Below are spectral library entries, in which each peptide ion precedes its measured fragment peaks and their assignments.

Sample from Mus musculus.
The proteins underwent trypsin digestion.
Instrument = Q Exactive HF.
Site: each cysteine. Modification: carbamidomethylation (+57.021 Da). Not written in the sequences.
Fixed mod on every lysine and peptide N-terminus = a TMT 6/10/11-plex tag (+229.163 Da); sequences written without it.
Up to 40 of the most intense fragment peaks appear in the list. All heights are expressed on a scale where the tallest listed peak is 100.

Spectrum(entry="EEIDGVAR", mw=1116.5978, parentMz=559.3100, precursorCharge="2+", ms2=[(102.056, 6, "imm(E)"), (110.072, 13), (112.087, 12, "imm(R-NH3)"), (114.067, 14), (115.087, 8), (116.071, 11), (157.109, 5, "y1-H2O"), (158.093, 22, "y1-NH3"), (173.150, 5), (175.119, 67, "y1"), (176.160, 7), (186.153, 7), (188.160, 10), (214.546, 6), (229.130, 21, "y2-NH3"), (230.171, 79, "tag ion"), (246.156, 9, "y2"), (273.213, 5), (331.218, 17, "a1"), (359.213, 20, "b1"), (376.276, 18), (402.246, 100, "y4"), (458.282, 5), (460.261, 8, "a2"), (488.256, 31, "b2"), (517.274, 5, "y5"), (573.346, 5, "a3"), (601.339, 11, "b3"), (630.361, 10, "y6"), (716.368, 44, "b4"), (759.401, 8, "y7"), (773.390, 57, "b5"), (844.464, 15, "a6"), (872.459, 12, "b6"), (942.456, 5), (943.467, 5), (945.464, 5), (959.478, 13), (960.480, 18), (963.490, 14)])
Confidence in the match: high

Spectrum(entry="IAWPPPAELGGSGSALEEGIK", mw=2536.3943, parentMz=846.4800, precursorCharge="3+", ms2=[(104.054, 11), (110.072, 25), (120.081, 20), (136.076, 21), (175.119, 19), (230.171, 57, "tag ion"), (235.119, 13), (280.166, 9), (315.260, 9, "a1"), (335.219, 21), (343.255, 17, "b1"), (349.217, 21), (363.203, 10, "int PPPA"), (376.276, 75, "y1"), (392.204, 13), (395.193, 16, "int PPAE"), (409.231, 11), (414.292, 52, "b2"), (444.303, 14), (489.361, 13, "y2"), (492.247, 22, "int PPPAE"), (546.383, 47, "y3"), (557.388, 14), (572.377, 16, "a3"), (586.341, 20), (597.293, 15), (600.372, 100, "b3"), (672.415, 52), (675.425, 21, "y4"), (697.426, 13, "b4"), (728.335, 17), (733.410, 31), (803.456, 19), (804.466, 23, "y5"), (841.419, 20), (890.490, 13), (917.553, 14, "y6"), (940.486, 9), (1091.613, 12, "b8"), (1220.595, 9)])
Confidence in the match: fairly high

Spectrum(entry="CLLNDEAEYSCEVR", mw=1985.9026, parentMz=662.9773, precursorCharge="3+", ms2=[(102.056, 40, "imm(E)"), (110.072, 13), (133.043, 9, "imm(C(cam))"), (136.076, 62, "imm(Y)"), (158.093, 11, "y1-NH3"), (175.119, 46, "y1"), (185.056, 8), (201.087, 11, "int EA"), (230.077, 10, "int ND"), (230.170, 76, "tag ion"), (238.149, 8), (245.077, 15, "int DE"), (248.070, 11, "int SC"), (257.161, 8, "y2-NH3"), (274.188, 39, "y2"), (286.104, 8), (290.081, 11, "int CE"), (362.206, 21, "a1"), (376.276, 23), (377.113, 13, "int SCE"), (390.201, 82, "b1"), (403.230, 9, "y3"), (412.276, 8), (423.224, 8), (475.290, 25, "a2"), (503.286, 100, "b2"), (563.261, 17, "y4"), (588.375, 10, "a3"), (616.370, 55, "b3"), (645.305, 15), (650.294, 46, "y5"), (730.413, 26, "b4"), (813.357, 44, "y6"), (828.412, 8, "b5-NH3"), (845.441, 66, "b5"), (942.399, 20, "y7"), (974.483, 19, "b6"), (1013.438, 19, "y8"), (1167.648, 7), (1168.655, 9)])
Confidence in the match: high

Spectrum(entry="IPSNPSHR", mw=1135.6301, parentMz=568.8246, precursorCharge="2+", ms2=[(101.072, 4), (110.072, 22, "imm(H)"), (112.087, 3, "imm(R-NH3)"), (141.066, 3), (158.093, 8, "y1-NH3"), (173.150, 5), (175.119, 27, "y1"), (176.160, 4), (186.153, 3), (188.160, 6), (229.166, 4), (230.170, 100, "tag ion"), (252.146, 5), (276.659, 10), (295.152, 5, "y2-NH3"), (299.135, 6, "int PSN"), (312.196, 7), (315.260, 27, "a1"), (326.193, 4), (343.255, 23, "b1"), (367.230, 9), (376.276, 13), (436.230, 4), (479.237, 8, "y4-NH3"), (495.289, 4), (496.261, 7, "y4"), (552.310, 8), (561.357, 6), (593.281, 3, "y5-NH3"), (620.280, 3, "int PSNPSH"), (623.383, 6), (641.383, 9, "b4"), (651.378, 5), (697.339, 3, "y6"), (776.381, 4, "y7-H2O"), (777.365, 8, "y7-NH3"), (794.392, 35, "y7"), (978.514, 5), (979.514, 9), (981.521, 7)])
Confidence in the match: high

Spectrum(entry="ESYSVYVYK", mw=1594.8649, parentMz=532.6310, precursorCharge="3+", ms2=[(102.056, 3, "imm(E)"), (107.050, 3), (110.072, 3), (119.050, 7), (120.081, 3), (136.076, 100, "imm(Y)"), (175.119, 5), (188.159, 2), (230.170, 27, "tag ion"), (235.144, 12), (249.098, 3), (331.218, 4, "a1"), (345.198, 3), (359.213, 11, "b1"), (376.276, 39, "y1"), (418.250, 3, "a2"), (430.283, 2), (433.298, 2), (446.245, 16, "b2"), (458.281, 2), (501.283, 2), (538.337, 3), (539.340, 63, "y2"), (572.286, 2), (581.314, 11, "a3"), (609.309, 22, "b3"), (638.408, 16, "y3"), (652.351, 2), (666.331, 3), (668.346, 15, "a4"), (678.330, 32, "b4-H2O"), (695.340, 3), (696.341, 56, "b4"), (749.402, 3), (767.415, 13, "a5"), (777.398, 8, "b5-H2O"), (795.410, 23, "b5"), (801.471, 6, "y4"), (930.475, 3, "a6"), (958.473, 5, "b6")])
Confidence in the match: high